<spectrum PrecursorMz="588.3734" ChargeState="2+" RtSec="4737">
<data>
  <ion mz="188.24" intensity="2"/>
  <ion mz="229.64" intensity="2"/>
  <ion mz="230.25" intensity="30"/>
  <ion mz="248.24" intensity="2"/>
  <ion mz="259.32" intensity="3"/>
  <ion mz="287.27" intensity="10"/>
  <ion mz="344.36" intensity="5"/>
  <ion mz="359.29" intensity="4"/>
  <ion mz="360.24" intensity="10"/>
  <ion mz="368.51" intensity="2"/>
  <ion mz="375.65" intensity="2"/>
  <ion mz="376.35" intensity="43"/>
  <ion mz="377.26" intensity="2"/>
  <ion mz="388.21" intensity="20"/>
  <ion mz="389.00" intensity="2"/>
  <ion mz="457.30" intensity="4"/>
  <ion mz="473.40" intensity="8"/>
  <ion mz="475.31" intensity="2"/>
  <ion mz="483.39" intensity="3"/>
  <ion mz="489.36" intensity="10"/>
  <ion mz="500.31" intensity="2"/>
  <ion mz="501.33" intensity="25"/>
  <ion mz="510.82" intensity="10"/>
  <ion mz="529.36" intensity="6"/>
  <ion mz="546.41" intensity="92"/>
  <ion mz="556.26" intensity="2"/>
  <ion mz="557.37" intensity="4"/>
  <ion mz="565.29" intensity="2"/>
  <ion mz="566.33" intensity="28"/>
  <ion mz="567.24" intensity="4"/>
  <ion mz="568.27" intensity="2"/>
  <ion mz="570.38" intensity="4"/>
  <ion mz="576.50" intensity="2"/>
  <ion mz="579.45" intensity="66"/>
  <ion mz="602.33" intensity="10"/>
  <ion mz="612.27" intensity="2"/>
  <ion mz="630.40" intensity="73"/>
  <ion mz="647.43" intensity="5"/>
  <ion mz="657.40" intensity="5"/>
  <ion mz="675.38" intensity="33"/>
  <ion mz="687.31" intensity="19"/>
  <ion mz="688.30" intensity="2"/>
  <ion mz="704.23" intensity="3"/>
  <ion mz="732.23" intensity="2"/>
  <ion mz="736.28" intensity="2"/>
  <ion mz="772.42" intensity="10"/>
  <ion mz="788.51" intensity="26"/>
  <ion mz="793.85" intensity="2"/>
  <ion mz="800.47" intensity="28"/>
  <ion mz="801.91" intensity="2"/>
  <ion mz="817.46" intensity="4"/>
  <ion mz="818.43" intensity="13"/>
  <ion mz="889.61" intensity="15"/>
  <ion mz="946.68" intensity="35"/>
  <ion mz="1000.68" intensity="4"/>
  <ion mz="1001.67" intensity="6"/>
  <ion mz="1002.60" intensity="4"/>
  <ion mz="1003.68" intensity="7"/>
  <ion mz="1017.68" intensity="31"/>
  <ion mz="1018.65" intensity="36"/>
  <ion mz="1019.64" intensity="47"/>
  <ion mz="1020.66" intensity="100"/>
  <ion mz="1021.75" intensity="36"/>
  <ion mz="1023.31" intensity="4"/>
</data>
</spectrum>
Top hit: (tmt)-GTLEGLK(tmt) (99%)
Modifications: a TMT 6/10/11-plex tag on the N-terminus and a TMT 6/10/11-plex tag on K7
Calculated mass: 1174.7327 Da
Precursor error: -0.4 ppm
Bonds covered: 6 of 6
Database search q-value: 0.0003
Species: Paratrimastix pyriformis
Measured neutral mass: 1174.732 Da
Residues the ladder does not order: none
Peak labels:
a1	259.32
b1	287.27
y1-NH3	359.29
a2	360.24
y1	376.35
y1 isotope	377.26
b2	388.21
a3	473.40
b3-H2O	483.39
y2	489.36
b3	501.33
y3-NH3	529.36
y3	546.41
prec-H2O^2+	579.45
a4	602.33
b4	630.40
y4-H2O	657.40
y4	675.38
b5	687.31
b5 isotope	688.30
y5	788.51
b6	800.47
y6	889.61

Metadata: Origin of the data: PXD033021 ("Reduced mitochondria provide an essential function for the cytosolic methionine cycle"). Sample source (organism): Paratrimastix pyriformis. Recorded for this sample: material: cells; tmt channels: differential centrifugation subcellular fractions (LOPIT). Proteins were digested with trypsin. The peptide ions were fragmented by CID; the mass spectrometer was Orbitrap Fusion. MS2 resolution: low (0.5 m/z tolerance).